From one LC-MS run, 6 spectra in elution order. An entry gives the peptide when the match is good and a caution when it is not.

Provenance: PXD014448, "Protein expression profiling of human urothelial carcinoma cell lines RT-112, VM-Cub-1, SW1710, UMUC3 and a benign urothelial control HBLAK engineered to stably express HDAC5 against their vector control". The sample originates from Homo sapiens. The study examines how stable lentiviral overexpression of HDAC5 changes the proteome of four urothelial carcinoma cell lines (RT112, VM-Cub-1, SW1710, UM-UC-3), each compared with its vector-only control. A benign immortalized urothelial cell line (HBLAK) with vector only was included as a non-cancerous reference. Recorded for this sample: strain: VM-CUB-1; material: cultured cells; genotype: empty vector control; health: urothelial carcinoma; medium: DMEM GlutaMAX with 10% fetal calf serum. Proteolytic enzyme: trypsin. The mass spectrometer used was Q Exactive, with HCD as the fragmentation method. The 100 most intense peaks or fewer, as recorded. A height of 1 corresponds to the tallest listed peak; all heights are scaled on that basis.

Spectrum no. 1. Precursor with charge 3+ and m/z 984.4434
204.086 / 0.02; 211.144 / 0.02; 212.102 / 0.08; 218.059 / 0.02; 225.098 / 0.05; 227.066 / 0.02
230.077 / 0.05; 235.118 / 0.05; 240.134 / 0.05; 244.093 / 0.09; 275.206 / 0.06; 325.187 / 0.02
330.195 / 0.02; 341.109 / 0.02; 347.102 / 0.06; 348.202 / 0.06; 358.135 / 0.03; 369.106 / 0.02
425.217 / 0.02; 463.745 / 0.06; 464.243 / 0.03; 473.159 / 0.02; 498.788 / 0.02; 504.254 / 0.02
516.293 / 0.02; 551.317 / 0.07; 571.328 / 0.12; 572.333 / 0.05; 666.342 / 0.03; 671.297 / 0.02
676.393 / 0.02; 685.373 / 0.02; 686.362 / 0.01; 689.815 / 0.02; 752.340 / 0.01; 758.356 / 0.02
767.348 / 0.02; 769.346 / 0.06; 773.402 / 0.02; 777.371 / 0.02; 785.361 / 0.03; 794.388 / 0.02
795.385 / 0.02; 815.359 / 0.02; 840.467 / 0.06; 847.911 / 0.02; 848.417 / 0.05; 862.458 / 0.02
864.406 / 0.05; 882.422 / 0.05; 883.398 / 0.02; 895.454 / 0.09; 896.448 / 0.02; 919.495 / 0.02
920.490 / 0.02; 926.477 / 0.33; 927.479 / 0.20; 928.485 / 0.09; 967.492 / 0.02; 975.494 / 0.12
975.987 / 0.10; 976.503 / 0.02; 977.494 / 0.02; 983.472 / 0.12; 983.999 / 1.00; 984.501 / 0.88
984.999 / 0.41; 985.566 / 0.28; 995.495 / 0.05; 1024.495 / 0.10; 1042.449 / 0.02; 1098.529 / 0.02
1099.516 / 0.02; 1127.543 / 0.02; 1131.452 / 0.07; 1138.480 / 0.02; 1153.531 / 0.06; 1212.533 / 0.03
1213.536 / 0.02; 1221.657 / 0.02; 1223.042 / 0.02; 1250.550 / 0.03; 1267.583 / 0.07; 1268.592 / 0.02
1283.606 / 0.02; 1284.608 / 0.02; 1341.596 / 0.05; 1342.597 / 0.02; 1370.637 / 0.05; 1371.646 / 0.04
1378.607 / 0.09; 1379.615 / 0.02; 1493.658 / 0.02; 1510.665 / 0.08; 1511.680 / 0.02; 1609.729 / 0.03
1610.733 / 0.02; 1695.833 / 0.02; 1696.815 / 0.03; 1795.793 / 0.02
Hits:
* LPHSVTC[+57.0215]SLC[+57.0215]GEVDQNEETQDFEKK selected as M+1 - 99%
Matched intensity: 22%
Cleavages seen: 16 of 24
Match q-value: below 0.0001
Peak labels: 211.144 b2, 275.206 y2, 330.195 b3-H2O, 347.102 int C[+57.0215]GE, 348.202 b3, 358.135 int DQN, 516.293 b5-H2O, 551.317 y4, 666.342 y5, 671.297 b12++, 689.815 y11-NH3++, 769.346 b14-H2O++, 777.371 b7-H2O, 794.388 y6, 795.385 y6 isotope, 864.406 b8-H2O, 882.422 b8, 895.454 y7, 995.495 b9, 1024.495 y8, 1153.531 y9, 1212.533 b11, 1213.536 b11 isotope, 1250.550 y10-NH3, 1267.583 y10, 1268.592 y10 isotope, 1341.596 b12, 1342.597 b12 isotope, 1378.607 y11-NH3, 1379.615 y11-NH3 isotope, 1493.658 y12-NH3, 1510.665 y12, 1511.680 y12 isotope, 1609.729 y13, 1610.733 y13 isotope, 1795.793 y15

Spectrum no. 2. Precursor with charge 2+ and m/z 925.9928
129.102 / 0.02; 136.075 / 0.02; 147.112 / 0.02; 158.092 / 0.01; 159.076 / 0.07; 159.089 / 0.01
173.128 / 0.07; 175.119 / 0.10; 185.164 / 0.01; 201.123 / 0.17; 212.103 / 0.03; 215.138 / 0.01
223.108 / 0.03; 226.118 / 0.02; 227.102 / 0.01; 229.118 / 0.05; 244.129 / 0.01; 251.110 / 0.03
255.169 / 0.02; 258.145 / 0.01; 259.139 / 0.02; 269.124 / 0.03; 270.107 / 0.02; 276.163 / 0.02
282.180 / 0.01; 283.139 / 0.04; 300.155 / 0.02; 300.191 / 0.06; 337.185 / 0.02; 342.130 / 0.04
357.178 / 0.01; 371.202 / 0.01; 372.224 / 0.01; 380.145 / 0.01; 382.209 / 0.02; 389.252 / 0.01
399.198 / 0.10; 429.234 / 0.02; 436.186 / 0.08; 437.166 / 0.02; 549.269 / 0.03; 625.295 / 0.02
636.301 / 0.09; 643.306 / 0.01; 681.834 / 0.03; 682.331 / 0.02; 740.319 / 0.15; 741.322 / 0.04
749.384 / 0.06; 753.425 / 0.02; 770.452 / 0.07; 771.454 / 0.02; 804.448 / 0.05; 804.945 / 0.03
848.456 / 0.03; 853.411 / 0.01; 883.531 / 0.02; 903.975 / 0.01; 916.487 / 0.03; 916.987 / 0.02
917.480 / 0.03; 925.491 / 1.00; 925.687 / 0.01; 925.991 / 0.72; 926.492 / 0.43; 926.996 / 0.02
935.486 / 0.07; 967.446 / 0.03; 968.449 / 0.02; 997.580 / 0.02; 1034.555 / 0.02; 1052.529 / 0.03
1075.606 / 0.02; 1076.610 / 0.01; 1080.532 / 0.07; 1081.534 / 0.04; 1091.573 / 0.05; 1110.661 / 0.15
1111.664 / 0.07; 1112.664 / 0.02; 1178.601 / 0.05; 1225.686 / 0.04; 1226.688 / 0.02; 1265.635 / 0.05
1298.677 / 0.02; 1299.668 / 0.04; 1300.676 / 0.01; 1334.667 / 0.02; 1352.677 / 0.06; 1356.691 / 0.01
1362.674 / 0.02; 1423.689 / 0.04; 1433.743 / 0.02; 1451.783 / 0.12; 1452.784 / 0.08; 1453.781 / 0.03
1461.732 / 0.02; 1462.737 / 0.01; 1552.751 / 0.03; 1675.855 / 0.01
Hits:
* [+43.0058]-AERPEDLNLPNAVITR - 90%
Matched intensity: 40%
Cleavages seen: 10 of 15
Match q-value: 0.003
Peak labels: 158.092 y1-NH3, 175.119 y1, 259.139 y2-NH3, 276.163 y2, 283.139 int PNA, 342.130 int PED, 372.224 y3-NH3, 382.209 int PNAV, 389.252 y3, 753.425 y7-NH3, 770.452 y7, 771.454 y7 isotope, 804.448 y14++, 804.945 y14++ isotope, 883.531 y8, 917.480 precursor-NH3++, 925.991 precursor++, 926.492 precursor++ isotope, 926.996 precursor++ 2nd isotope, 997.580 y9, 1110.661 y10, 1111.664 y10 isotope, 1112.664 y10 2nd isotope, 1225.686 y11, 1226.688 y11 isotope, 1451.783 y13, 1452.784 y13 isotope, 1453.781 y13 2nd isotope

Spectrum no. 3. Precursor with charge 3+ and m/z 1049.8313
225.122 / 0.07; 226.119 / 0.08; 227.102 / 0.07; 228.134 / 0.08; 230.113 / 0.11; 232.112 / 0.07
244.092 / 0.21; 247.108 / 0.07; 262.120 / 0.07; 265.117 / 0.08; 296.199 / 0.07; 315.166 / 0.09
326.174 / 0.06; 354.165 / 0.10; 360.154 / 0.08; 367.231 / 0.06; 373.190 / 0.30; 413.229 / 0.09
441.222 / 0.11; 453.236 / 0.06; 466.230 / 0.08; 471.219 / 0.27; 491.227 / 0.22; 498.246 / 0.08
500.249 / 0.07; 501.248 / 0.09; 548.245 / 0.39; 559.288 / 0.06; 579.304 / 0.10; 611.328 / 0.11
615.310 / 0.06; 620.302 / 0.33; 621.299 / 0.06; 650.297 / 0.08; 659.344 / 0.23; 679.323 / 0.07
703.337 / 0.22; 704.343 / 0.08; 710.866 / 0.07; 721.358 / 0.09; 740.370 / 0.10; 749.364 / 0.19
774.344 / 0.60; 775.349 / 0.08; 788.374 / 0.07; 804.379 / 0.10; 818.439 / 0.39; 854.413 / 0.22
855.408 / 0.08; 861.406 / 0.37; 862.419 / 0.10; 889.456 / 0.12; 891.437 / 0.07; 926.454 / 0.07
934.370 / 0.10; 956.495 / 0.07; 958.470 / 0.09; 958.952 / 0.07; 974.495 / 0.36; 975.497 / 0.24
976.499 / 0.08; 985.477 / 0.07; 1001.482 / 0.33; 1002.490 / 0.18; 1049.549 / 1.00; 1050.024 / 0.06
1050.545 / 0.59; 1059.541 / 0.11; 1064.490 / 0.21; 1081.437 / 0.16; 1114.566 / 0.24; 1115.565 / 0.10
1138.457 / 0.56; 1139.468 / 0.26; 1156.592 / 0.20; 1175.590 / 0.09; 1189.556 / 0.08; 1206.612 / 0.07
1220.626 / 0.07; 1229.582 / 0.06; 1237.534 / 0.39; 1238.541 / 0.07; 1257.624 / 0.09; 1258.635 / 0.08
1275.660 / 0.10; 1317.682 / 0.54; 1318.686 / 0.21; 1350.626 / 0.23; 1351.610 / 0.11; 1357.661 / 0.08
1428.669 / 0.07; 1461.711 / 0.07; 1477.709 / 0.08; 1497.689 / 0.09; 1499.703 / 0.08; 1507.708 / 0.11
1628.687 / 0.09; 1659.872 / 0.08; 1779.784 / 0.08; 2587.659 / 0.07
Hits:
* GVFHGIENFINEASYMSILGM[+15.9949]TPGFRDK selected as M+1 - 35%
* GVFHGIENFINEASYM[+15.9949]SILGMTPGFRDK selected as M+1 - 30%
Too few site-determining ions to place the modification firmly.
Peak labels for the first candidate: 413.229 a4, 441.222 b4, 498.246 b5, 501.248 b9++, 611.328 b6, 679.323 b12++, 740.370 b7, 749.364 b14-H2O++, 854.413 b8, 855.408 b8 isotope, 1001.482 b9, 1002.490 b9 isotope, 1064.490 y19-H2O++, 1114.566 b10, 1115.565 b10 isotope, 1357.661 b12, 1428.669 b13, 1497.689 b14-H2O

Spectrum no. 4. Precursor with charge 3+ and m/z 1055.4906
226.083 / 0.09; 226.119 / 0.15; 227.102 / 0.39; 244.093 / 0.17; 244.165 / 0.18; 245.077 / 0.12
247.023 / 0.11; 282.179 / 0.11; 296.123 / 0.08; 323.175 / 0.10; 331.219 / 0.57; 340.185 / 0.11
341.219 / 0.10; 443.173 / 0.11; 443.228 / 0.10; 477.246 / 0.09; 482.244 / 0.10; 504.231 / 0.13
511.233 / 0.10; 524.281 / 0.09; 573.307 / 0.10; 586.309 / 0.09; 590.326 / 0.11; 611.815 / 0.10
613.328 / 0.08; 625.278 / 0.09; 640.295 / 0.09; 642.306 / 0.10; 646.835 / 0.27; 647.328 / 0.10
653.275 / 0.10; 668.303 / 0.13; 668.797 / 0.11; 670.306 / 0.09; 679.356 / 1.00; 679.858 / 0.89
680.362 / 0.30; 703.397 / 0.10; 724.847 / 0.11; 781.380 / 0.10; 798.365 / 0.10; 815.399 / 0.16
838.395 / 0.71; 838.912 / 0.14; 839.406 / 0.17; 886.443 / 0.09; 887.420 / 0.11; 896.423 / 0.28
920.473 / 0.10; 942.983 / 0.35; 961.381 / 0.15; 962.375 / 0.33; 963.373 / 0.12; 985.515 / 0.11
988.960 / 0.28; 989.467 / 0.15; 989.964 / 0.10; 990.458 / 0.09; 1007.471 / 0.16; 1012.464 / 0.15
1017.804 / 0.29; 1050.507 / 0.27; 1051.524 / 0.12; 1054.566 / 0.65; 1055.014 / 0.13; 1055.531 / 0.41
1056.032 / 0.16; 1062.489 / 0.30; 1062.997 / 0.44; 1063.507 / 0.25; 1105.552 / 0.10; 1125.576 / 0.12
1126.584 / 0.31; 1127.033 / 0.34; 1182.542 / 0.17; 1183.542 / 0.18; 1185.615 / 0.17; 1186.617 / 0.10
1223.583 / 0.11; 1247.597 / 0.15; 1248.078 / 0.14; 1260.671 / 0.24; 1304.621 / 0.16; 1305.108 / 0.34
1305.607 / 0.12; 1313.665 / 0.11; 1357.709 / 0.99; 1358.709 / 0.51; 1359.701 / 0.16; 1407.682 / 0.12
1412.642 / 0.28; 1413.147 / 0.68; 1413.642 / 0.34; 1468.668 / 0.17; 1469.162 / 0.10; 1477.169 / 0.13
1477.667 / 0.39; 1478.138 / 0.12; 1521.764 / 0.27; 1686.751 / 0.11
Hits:
* LPESENLQEFWDNLIGGVDMVTDDDRR selected as M+1 - 55%
* LPESENLQ[+0.9840]EFWDNLIGGVDMVTDDDRR - 20%
* LPESENLQEFWDN[+0.9840]LIGGVDMVTDDDRR - 5%
* LPESEN[+0.9840]LQEFWDNLIGGVDMVTDDDRR - 5%
Peak labels for the first candidate: 331.219 y2, 340.185 b3, 341.219 int NLI, 504.231 y8++, 642.306 a6, 653.275 b6-NH3, 668.303 y12++, 670.306 b6, 724.847 y13++, 781.380 y14++, 838.395 y15++, 887.420 y16-NH3++, 988.960 y17++, 989.467 y17++ isotope, 989.964 y17++ 2nd isotope, 990.458 y17++ 3rd isotope, 1007.471 y8, 1062.489 y18++, 1062.997 y18++ isotope, 1063.507 y18++ 2nd isotope, 1127.033 y19++, 1182.542 y20-NH3++, 1247.597 y21++, 1304.621 y22++, 1412.642 y24++, 1413.147 y24++ isotope, 1413.642 y24++ 2nd isotope, 1468.668 y25-NH3++, 1469.162 y25-NH3++ isotope, 1477.169 y25++, 1477.667 y25++ isotope

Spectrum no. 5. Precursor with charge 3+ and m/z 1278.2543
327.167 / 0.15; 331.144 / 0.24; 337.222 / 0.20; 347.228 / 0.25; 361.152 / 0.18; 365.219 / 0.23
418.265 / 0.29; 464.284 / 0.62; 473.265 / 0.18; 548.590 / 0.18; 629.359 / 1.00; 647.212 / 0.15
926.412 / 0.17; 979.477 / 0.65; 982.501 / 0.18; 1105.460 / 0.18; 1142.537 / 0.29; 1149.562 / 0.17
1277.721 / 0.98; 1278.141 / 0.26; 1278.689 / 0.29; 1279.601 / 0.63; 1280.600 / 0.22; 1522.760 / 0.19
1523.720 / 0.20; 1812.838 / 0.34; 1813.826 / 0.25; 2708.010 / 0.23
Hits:
* LGC[+57.0215]SSC[+57.0215]LDYFTTQGLTTIYQIEHYSMDDLASLK selected as M+2 - 40%
* LGC[+57.0215]SSC[+57.0215]LDYFTTQ[+0.9840]GLTTIYQIEHYSMDDLASLK selected as M+1 - 20%
The 1 Da shift has two readings: isotope or deamidation.
Peak labels for the first candidate: 331.144 b3, 347.228 y3, 361.152 int SC[+57.0215]L, 418.265 y4, 629.359 y6-NH3, 979.477 y9, 1142.537 y10, 1149.562 y20++, 1812.838 y15, 1813.826 y15 isotope

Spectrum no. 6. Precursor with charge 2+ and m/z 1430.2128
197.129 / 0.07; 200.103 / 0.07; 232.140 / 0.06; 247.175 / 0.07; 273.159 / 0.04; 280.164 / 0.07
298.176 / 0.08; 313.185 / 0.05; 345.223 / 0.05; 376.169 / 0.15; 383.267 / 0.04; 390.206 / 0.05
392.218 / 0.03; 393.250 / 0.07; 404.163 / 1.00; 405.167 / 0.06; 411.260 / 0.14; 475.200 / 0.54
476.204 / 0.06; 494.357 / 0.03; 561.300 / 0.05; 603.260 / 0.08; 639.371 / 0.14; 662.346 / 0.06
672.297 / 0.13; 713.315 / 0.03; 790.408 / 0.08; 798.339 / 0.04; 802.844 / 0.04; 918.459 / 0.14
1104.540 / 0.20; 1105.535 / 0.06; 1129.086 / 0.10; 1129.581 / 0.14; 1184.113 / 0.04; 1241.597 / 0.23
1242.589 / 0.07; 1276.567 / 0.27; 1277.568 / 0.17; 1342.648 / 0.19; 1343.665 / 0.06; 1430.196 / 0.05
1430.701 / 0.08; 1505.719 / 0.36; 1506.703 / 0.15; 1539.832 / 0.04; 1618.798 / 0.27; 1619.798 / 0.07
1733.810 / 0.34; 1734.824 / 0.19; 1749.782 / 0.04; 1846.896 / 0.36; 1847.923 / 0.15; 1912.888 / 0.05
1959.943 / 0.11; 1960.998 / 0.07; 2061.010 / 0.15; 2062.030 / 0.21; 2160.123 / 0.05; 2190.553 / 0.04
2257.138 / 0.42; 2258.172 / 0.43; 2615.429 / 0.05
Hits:
* C[+39.9949]FLAQPVTLLDIYTHWQQTSELGR - 70%
Peak labels: 197.129 int PV, 200.103 int AQ, 232.140 y2, 280.164 int PVT-H2O, 298.176 int PVT, 313.185 int LAQ, 345.223 y3, 376.169 a3, 404.163 b3, 405.167 b3 isotope, 411.260 int PVTL, 475.200 b4, 476.204 b4 isotope, 561.300 y5, 603.260 b5, 639.371 int PVTLLD, 662.346 y6, 790.408 y7, 918.459 y8, 1104.540 y9, 1105.535 y9 isotope, 1129.086 y19++, 1129.581 y19++ isotope, 1184.113 y20-H2O++, 1241.597 y10, 1242.589 y10 isotope, 1342.648 y11, 1505.719 y12, 1618.798 b14, 1619.798 b14 isotope, 1733.810 y14, 1734.824 y14 isotope, 1846.896 y15, 2061.010 y17, 2062.030 y17 isotope, 2160.123 y18, 2257.138 y19